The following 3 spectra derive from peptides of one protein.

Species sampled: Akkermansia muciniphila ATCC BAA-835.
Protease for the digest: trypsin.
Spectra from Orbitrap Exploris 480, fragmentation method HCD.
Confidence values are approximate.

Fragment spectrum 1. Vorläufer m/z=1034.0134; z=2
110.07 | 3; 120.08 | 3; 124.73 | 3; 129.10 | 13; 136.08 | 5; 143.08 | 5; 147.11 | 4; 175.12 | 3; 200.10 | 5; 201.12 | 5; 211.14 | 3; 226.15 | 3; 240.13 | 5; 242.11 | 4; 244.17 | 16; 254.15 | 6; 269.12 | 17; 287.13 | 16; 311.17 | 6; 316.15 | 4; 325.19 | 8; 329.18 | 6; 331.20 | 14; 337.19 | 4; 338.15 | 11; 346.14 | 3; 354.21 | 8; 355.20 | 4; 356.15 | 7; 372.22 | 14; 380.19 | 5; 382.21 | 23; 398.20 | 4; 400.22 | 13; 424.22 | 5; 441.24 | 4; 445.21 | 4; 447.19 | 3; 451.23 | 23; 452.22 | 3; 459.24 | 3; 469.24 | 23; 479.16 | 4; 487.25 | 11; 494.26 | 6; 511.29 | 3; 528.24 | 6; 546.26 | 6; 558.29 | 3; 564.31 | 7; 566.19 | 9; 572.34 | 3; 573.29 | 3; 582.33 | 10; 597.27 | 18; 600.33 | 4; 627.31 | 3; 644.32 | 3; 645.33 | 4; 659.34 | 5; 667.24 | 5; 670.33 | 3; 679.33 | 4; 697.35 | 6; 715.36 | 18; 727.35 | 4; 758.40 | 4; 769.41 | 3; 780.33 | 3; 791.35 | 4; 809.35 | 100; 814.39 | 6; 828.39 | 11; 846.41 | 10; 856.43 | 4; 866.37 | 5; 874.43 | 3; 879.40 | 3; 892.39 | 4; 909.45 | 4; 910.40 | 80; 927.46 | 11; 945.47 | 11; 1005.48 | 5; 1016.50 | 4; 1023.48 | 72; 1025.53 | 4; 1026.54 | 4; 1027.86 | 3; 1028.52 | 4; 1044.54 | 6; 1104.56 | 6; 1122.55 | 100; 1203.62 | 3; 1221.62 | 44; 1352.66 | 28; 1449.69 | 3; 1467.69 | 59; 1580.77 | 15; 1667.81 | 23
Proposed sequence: AAGSLSIDMVVLTPDCYSPK
Conf.: very high, 99%
Next best: none in contention
Annotation: y7 809.35, y10 1122.55, y8 910.40, y9 1023.48, y13 1467.69, y11 1221.62, y12 1352.66, b6-H2O 469.24, b5-H2O 382.21, y15 1667.81, b8 715.36, y5 597.27, b4-H2O 269.12, b4 287.13, y2 244.17, y14 1580.77, y3 331.20, a5 372.22, b5 400.22, y1-H2O 129.10, b10-H2O 927.46, b10 945.47, b6 487.25, b9-H2O 828.39, b9 846.41, b7-H2O 582.33, b11 1044.54, y4 494.26, int(AGSL) 329.18, b8-H2O 697.35, immonium Y 136.08, int(SL) 201.12, b2 143.08, b3 200.10, int(DMVV) 445.21, b11-H2O 1026.54, int(SID) 316.15, y1 147.11, int(PDCY) 479.16, y8-H2O 892.39, b7 600.33, y7-H2O 791.35, int(SIDM) 447.19, a7 572.34, y13-H2O 1449.69, int(DMV) 346.14, y2-H2O 226.15

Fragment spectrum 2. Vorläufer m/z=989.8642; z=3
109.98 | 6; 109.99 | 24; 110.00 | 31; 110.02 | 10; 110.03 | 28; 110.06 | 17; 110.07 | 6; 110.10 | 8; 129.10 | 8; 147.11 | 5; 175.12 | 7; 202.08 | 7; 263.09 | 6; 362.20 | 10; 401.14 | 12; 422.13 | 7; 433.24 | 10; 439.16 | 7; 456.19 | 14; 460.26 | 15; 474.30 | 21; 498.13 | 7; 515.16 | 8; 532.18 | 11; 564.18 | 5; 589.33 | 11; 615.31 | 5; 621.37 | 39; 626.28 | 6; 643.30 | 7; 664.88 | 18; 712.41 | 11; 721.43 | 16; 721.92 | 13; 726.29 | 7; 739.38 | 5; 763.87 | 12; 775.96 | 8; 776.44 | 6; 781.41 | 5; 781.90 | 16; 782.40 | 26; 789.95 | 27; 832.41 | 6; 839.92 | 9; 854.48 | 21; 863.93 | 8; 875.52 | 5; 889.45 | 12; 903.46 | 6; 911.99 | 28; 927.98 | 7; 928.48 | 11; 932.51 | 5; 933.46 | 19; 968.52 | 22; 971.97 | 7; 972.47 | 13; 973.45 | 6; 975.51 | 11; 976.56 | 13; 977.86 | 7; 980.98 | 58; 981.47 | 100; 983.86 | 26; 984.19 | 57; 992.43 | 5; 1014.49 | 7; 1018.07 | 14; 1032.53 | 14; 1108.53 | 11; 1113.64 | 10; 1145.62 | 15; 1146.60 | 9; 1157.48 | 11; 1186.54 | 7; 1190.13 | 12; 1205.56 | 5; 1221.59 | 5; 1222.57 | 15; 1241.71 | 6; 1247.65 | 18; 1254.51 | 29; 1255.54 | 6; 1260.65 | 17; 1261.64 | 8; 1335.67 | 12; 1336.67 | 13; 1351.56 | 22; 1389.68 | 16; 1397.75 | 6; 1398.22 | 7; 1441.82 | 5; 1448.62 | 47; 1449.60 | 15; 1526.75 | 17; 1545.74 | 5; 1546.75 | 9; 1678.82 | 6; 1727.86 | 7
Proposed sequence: RVHGGALALTHKSLHEDIVTQDDVSIR
Conf.: very high, 99%
Next best: none in contention
Annotation: precursor-NH3^3 984.19, b12^2 621.37, b17^2 911.99, b15^2 789.95, precursor-H2O^3 983.86, b18^2 968.52, b16^2 854.48, y4 474.30, y8 933.46, b23^2 1247.65, b13^2 664.88, y13 1526.75, y11 1260.65, b14^2 721.43, y12 1389.68, y10 1145.62, b19^2 1018.07, y9 1032.53, b10 976.56, y13^2 763.87, b22^2 1190.13, b14-H2O^2 712.41, y16^2 13C 928.48, y5 589.33, b11 1113.64, y15^2 863.93, y1 175.12, y16^2 927.98, y26-NH3^2 1397.75, b12 1241.71, y7 832.41, immonium H 110.07, b17-NH3^2 903.46, b9 875.52, b14 1441.82
Probably mixed in: GNNDMPPPPAPAQEEGDDE (2+), giving y2 263.09, b4 401.14, b5 532.18, y5 564.18, b7 726.29, y12 1254.51, y14 1448.62

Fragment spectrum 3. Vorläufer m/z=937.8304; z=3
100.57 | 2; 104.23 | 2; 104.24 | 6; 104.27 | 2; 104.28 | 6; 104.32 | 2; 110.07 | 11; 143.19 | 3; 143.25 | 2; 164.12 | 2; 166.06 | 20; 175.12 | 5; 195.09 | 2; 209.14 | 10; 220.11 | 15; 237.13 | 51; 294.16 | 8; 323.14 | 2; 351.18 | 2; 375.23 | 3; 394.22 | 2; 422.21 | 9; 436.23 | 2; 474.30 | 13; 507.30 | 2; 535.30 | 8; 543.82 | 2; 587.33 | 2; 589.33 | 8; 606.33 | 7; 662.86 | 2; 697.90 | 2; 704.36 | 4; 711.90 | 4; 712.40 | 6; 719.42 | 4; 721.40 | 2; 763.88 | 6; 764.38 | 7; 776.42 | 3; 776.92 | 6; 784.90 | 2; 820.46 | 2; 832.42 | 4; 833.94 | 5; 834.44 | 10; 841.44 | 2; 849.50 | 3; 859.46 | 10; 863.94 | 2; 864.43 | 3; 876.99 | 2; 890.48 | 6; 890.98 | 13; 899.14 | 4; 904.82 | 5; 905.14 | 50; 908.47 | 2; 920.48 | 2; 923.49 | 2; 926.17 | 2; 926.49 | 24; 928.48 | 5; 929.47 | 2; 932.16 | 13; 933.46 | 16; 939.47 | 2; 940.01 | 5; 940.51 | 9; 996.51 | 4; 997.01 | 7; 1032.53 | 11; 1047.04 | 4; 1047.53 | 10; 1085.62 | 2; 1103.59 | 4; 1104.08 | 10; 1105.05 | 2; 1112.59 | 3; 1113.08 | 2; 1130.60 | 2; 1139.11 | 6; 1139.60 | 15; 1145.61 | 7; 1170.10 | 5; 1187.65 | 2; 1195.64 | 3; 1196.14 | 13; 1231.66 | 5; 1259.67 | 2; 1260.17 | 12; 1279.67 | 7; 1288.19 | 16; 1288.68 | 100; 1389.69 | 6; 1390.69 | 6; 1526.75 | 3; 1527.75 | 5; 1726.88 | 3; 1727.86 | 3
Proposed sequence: VHGGALALTHKSLHEDIVTQDDVSIR
Conf.: very high, 99%
Next best: none in contention
Annotation: b2 237.13, y8 933.46, y24^2 1288.19, precursor-NH3^3 932.16, y4 474.30, y9 1032.53, immonium H 110.07, a2 209.14, b16^2 13C 834.44, b18^2 13C 940.51, b5 422.21, y5 589.33, b6 535.30, b3 294.16, y17^2 13C 997.01, b7 606.33, y24-NH3^2 1279.67, y10 1145.61, y13^2 13C 764.38, y12 13C 1390.69, b14^2 13C 712.40, y12 1389.69, y20^2 1139.11, b17^2 890.48, y13^2 763.88, b16^2 833.94, y1 175.12, b18^2 940.01, y13 13C 1527.75, y7 832.42, b8 719.42, y6 704.36, b14^2 711.90, y19^2 1103.59, y17^2 996.51, y18^2 1047.04, y15^2 13C 864.43, y13 1526.75, y21^2 1195.64, b15^2 776.42, y3 375.23, y15 1726.88, b4 351.18, b9 820.46, y23^2 1259.67, y15^2 863.94, a6 507.30, a5 394.22, b11 1085.62, int(HGGA) 323.14

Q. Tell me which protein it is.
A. Transcriptional regulator, DeoR family (Amuc_0468, B2UNT6).

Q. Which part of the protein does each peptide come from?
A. RVHGGALALTHKSLHEDIVTQDDVSIR (52-78), VHGGALALTHKSLHEDIVTQDDVSIR (53-78), AAGSLSIDMVVLTPDCYSPK (156-175).

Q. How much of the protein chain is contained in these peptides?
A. Sequence coverage: 47/249 residues, 19%.